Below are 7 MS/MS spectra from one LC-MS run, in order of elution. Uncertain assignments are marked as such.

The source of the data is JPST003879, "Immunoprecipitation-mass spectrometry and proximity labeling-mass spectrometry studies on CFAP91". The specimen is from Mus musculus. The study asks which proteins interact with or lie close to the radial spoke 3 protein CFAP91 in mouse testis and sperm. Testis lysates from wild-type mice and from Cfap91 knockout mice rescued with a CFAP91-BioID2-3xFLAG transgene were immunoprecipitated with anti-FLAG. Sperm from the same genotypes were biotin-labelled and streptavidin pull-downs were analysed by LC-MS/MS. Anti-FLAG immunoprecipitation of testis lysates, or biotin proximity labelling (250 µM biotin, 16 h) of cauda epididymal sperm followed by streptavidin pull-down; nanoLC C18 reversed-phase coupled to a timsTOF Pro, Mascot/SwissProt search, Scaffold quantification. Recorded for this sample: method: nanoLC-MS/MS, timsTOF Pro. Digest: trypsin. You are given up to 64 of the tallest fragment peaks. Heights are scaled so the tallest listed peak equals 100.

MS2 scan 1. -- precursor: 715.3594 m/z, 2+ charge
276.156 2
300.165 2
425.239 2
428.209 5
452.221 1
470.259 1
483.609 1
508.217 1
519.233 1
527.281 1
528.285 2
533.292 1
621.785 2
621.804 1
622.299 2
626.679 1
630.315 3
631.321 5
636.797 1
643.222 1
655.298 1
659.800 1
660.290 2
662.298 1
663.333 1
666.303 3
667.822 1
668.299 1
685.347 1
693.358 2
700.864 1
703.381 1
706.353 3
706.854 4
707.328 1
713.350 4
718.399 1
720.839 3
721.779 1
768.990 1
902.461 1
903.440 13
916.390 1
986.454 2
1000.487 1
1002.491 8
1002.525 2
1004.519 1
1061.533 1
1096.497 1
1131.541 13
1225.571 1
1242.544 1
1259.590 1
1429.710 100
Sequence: (cam)-IQEVGEPSKEEK
Assignment confidence: 0.85
Also possible: other (confidence 0.15)
What each peak is:
m/z 276.16: y2
m/z 533.29: y4
m/z 903.44: y8
m/z 452.22: y8(2+)
m/z 1002.53: y9
m/z 1131.54: y10
m/z 1259.59: y11
m/z 630.32: y11(2+)
m/z 428.21: b3
m/z 527.28: b4
m/z 713.35: b6
m/z 621.80: y11-NH3(2+)
m/z 685.35: a6
m/z 706.35: p-H2O(2+)
m/z 706.85: p-NH3(2+)
m/z 1429.71: p

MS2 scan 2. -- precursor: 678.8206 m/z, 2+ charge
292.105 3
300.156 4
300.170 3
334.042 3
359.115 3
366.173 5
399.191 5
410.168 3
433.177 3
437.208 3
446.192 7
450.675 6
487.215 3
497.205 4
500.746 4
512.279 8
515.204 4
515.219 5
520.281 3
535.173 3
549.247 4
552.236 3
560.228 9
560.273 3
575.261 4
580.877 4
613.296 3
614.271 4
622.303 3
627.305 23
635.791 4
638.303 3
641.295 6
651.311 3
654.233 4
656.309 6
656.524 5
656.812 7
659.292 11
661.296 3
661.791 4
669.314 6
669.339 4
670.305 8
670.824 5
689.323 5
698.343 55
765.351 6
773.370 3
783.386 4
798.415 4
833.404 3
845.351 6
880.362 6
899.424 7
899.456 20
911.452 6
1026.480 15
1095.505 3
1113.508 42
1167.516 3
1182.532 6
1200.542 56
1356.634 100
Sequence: (cam)-VSSDNVADLHDK
Assignment confidence: 0.85
Also possible: other (confidence 0.15)
What each peak is:
m/z 399.19: y3
m/z 512.28: y4
m/z 627.31: y5
m/z 698.34: y6
m/z 911.45: y8
m/z 1026.48: y9
m/z 1113.51: y10
m/z 1200.54: y11
m/z 560.23: b5
m/z 659.29: b6
m/z 845.35: b8
m/z 1095.51: b10
m/z 1182.53: y11-H2O
m/z 670.31: p-NH3(2+)
m/z 1356.63: p
m/z 300.16: int ADL
m/z 366.17: int DLH
m/z 437.21: int ADLH

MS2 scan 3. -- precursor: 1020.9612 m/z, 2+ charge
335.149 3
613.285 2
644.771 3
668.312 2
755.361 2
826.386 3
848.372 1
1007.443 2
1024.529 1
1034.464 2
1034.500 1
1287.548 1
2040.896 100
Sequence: (cam)-NEAIQAAHDSVAQEGQC(cam)R
Assignment confidence: 0.35
Also possible: other (confidence 0.65)
What each peak is:
m/z 335.15: y2
m/z 848.37: y7
m/z 1034.46: y9
m/z 613.29: b5
m/z 755.36: b7
m/z 1007.44: b9
m/z 826.39: y15-H2O(2+)
m/z 2040.90: p

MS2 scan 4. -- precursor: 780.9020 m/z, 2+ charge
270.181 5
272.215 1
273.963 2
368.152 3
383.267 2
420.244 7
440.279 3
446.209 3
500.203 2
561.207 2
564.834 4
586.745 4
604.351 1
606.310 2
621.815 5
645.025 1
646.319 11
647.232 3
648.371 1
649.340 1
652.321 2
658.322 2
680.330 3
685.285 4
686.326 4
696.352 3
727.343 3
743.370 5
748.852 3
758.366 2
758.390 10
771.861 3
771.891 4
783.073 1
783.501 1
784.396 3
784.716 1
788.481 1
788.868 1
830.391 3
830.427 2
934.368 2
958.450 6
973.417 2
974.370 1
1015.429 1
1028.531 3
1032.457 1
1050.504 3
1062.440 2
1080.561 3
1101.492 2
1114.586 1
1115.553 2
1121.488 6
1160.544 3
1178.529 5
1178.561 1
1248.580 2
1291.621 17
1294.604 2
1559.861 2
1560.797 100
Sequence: (cam)-IVIGYQSHADTATK
Assignment confidence: 0.65
Also possible: other (confidence 0.35)
What each peak is:
m/z 420.24: y4
m/z 606.31: y6
m/z 743.37: y7
m/z 830.39: y8
m/z 958.45: y9
m/z 1178.53: y11
m/z 1291.62: y12
m/z 646.32: y12(2+)
m/z 270.18: b2
m/z 383.27: b3
m/z 440.28: b4
m/z 621.82: b11(2+)
m/z 1160.54: y11-H2O
m/z 771.89: p-H2O(2+)
m/z 1560.80: p

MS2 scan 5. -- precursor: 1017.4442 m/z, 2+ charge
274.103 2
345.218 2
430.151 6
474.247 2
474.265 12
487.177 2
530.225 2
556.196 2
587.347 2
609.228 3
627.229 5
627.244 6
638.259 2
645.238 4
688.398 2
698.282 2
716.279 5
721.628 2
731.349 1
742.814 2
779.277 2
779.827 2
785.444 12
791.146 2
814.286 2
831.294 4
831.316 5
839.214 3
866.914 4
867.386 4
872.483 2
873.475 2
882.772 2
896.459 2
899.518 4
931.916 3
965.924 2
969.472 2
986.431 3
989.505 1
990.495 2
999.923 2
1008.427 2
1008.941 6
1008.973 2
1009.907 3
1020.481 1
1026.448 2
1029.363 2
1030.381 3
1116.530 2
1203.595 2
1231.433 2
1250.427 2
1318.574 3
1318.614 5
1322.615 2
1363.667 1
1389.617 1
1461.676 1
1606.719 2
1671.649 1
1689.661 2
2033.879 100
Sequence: (cam)-DEQGSAADSEDSPTIEAVR
Assignment confidence: 0.65
Also possible: D(cam)EQGSAADSEDSPTIEAVR (confidence 0.05); other (confidence 0.30)
What each peak is, assuming the first:
m/z 345.22: y3
m/z 474.27: y4
m/z 587.35: y5
m/z 688.40: y6
m/z 785.44: y7
m/z 872.48: y8
m/z 1116.53: y10
m/z 1203.60: y11
m/z 1318.61: y12
m/z 1389.62: y13
m/z 866.91: y17(2+)
m/z 430.15: b3
m/z 487.18: b4
m/z 645.24: b6
m/z 716.28: b7
m/z 831.32: b8
m/z 1689.66: b16
m/z 556.20: b5-H2O
m/z 627.24: b6-H2O
m/z 698.28: b7-H2O
m/z 814.29: b8-NH3
m/z 1029.36: b10-H2O
m/z 1231.43: b12-H2O
m/z 1671.65: b16-H2O
m/z 274.10: a2
m/z 1008.43: p-H2O(2+)
m/z 1008.94: p-NH3(2+)
m/z 2033.88: p

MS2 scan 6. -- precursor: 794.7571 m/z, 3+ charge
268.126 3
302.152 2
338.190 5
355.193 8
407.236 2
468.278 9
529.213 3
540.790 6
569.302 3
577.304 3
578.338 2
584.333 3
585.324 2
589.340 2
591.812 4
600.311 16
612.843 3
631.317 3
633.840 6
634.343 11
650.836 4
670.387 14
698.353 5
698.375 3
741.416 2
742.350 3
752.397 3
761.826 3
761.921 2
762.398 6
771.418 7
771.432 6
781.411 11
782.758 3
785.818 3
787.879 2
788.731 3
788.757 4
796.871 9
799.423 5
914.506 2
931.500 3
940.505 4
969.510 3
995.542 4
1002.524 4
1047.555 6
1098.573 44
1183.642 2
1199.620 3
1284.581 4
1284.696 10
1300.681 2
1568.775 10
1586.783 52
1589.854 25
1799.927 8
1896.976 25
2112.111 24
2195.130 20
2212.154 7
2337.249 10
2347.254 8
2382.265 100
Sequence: (cam)-LTTLPEKEITTPTETPNSKPK
Assignment confidence: 0.35
Also possible: other (confidence 0.65)
What each peak is:
m/z 670.39: y6
m/z 771.43: y7
m/z 1098.57: y10
m/z 1199.62: y11
m/z 600.31: y11(2+)
m/z 650.84: y12(2+)
m/z 1799.93: y16
m/z 1896.98: y17
m/z 2212.15: y20
m/z 969.51: b8
m/z 1183.64: b10
m/z 1284.70: b11
m/z 540.79: y10-H2O(2+)
m/z 698.38: y13-H2O(2+)
m/z 1047.56: y19-NH3(2+)
m/z 2195.13: y20-NH3
m/z 355.19: b3-H2O
m/z 468.28: b4-H2O
m/z 633.84: b11-H2O(2+)
m/z 634.34: b11-NH3(2+)
m/z 788.76: p-H2O(3+)
m/z 2382.27: p

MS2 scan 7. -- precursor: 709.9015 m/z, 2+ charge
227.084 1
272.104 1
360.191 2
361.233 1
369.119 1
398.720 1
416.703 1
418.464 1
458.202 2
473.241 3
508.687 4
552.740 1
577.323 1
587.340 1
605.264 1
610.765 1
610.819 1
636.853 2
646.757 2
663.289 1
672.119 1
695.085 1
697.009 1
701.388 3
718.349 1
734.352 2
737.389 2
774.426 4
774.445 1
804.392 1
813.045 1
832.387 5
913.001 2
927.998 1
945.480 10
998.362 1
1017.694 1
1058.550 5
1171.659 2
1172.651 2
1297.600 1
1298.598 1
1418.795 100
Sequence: (cam)-REDFLNLLLTK
Assignment confidence: 0.35
Also possible: RED(cam)FLNLLLTK (confidence 0.20); RE(cam)DFLNLLLTK (confidence 0.15); other (confidence 0.30)
What each peak is, assuming the first:
m/z 458.20: b3
m/z 605.26: b4
m/z 718.35: b5
m/z 832.39: b6
m/z 416.70: b6(2+)
m/z 945.48: b7
m/z 473.24: b7(2+)
m/z 1058.55: b8
m/z 1171.66: b9
m/z 636.85: b10(2+)
m/z 577.32: b9-H2O(2+)
m/z 701.39: p-NH3(2+)
m/z 1418.80: p